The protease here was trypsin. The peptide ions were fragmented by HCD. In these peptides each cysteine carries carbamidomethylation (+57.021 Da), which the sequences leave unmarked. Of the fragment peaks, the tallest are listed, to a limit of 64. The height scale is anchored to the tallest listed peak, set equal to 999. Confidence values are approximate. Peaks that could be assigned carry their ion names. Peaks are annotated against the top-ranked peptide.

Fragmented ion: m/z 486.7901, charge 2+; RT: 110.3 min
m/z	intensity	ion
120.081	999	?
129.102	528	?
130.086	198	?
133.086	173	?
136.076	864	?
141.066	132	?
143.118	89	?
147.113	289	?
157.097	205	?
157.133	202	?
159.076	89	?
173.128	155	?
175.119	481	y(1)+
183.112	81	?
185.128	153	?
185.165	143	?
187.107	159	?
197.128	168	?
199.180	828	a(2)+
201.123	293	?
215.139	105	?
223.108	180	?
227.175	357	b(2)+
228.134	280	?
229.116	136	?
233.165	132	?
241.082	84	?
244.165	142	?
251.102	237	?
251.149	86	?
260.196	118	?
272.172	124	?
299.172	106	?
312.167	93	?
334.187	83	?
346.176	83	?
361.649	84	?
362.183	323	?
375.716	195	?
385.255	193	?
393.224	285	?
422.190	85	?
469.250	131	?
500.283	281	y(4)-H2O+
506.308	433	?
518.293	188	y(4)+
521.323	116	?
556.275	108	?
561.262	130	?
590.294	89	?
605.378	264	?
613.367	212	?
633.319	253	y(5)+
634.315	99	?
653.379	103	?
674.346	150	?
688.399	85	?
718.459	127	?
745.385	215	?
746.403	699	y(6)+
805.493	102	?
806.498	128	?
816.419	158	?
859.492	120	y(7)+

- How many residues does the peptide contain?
  It has 8 residues.

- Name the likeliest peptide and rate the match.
  * LLLDEITR, 99%

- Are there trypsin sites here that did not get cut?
  No, none.

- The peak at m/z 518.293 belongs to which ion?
  The peak at m/z 518.293 is y(4)+: the last 4 residues (EITR), charge 1+.